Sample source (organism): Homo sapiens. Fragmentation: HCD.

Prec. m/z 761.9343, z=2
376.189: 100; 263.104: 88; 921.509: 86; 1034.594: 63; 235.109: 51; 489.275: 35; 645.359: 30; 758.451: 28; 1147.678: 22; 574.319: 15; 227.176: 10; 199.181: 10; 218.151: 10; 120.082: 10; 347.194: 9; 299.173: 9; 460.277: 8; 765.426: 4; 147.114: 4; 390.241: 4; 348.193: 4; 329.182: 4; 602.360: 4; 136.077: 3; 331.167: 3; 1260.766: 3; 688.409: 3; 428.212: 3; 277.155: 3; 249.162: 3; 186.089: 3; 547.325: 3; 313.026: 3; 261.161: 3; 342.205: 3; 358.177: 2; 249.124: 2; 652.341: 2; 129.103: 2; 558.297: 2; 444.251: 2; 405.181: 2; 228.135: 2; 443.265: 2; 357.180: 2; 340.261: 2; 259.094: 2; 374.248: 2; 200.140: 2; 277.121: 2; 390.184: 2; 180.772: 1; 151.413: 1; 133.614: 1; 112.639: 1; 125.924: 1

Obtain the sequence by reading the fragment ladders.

The precursor has m/z 761.9343 and charge 2+, which gives a neutral mass of 1521.854 Da.

Stepping through the y ions from the C-terminus, beginning from water plus a proton (19.018):
y1 147.114: +128.096 = K
y2 218.151: +71.037 = A
y3 347.194: +129.043 = E
y4 460.277: +113.083 = L/I
y5 574.319: +114.042 = N
y6 645.359: +71.040 = A
y7 758.451: +113.092 = L/I
y8 921.509: +163.058 = Y
y9 1034.594: +113.085 = L/I
y10 1147.678: +113.084 = L/I
y11 1260.766: +113.088 = L/I
The whole peptide (MH+) lies 262.10 above the last y ion, matching perhaps D + F, or M + M (order unknown)

For the b series, read from the N-terminus and start from a proton (1.007):
b2 263.104: +262.097 = perhaps D + F, or M + M (order unknown)
b3 376.189: +113.085 = L/I
b4 489.275: +113.086 = L/I
b5 602.360: +113.085 = L/I
b6 765.426: +163.066 = Y

These steps get as far as <gap 262.097>LLLYLANLEAK, leaving the gaps open. L stands for leucine or isoleucine, which have the same mass.

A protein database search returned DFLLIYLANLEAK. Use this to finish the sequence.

Gap 262.097 -> DF (262.095)
Whole peptide: calculated 1521.844 Da, measured 1521.854.

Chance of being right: 99%
Ions assigned: b3 = 376.189 | b2 = 263.104 | y8 = 921.509 | y9 = 1034.594 | a2 = 235.109 | b4 = 489.275 | y6 = 645.359 | y7 = 758.451 | y10 = 1147.678 | y5 = 574.319 | int(LL) = 227.176 | int(LL-CO) = 199.181 | y2 = 218.151 | immonium F = 120.082 | y3 = 347.194 | int(LAN) = 299.173 | y4 = 460.277 | b6 = 765.426 | y1 = 147.114 | int(LIY) = 390.241 | a3 = 348.193 | y3-H2O = 329.182 | b5 = 602.360 | immonium Y = 136.077 | y11 = 1260.766 | int(IY) = 277.155 | int(IY-CO) = 249.162 | int(AN) = 186.089 | int(FL) = 261.161 | b3-H2O = 358.177 | y1-H2O = 129.103 | int(NL) = 228.135 | int(NLE) = 357.180 | int(LLI) = 340.261 | int(FLL) = 374.248 | y2-H2O = 200.140